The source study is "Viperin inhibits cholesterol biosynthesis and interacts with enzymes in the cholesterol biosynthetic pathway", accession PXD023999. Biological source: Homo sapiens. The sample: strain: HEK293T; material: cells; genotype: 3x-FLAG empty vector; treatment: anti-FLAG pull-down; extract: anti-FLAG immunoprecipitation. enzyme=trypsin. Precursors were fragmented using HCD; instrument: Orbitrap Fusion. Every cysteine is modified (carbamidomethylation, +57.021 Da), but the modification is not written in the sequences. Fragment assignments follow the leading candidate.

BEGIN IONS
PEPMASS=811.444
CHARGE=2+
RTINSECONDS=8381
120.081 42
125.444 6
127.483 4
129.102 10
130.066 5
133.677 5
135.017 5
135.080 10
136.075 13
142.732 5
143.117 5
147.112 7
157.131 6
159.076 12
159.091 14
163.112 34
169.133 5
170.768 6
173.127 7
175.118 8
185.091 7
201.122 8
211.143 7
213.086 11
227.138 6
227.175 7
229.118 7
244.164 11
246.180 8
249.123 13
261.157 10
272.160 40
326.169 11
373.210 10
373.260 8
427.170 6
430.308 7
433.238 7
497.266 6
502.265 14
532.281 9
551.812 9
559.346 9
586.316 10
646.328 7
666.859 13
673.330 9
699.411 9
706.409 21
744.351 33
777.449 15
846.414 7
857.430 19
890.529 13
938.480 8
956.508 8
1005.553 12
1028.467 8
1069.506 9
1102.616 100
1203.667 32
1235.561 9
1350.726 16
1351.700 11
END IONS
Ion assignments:
- imm F, 120.081
- y1-H2O, 129.102
- y1, 147.112
- b2, 159.076
- internal-PD-CO, 185.091
- internal-DL-CO, 201.122
- internal-PD, 213.086
- internal-DL, 229.118
- a3, 244.164
- y2, 246.180
- internal-FT, 249.123
- internal-LF, 261.157
- b3, 272.160
- internal-PDL, 326.169
- y4, 430.308
- b5-H2O, 502.265
- y10++, 551.812
- y5, 559.346
- y12-H2O++, 666.859
- y6, 706.409
- y7, 777.449
- y8, 890.529
- y9, 1005.553
- y10, 1102.616
- y11, 1203.667
- y12, 1350.726
Putative IDs:
#1 TGLFTPDLAFEAIVK (high)
Chemical formula: C77H120N16O22 | Explained intensity: 57% | Backbone bonds with an ion: 12 of 14 | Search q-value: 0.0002 | Observed mass: 1620.873 Da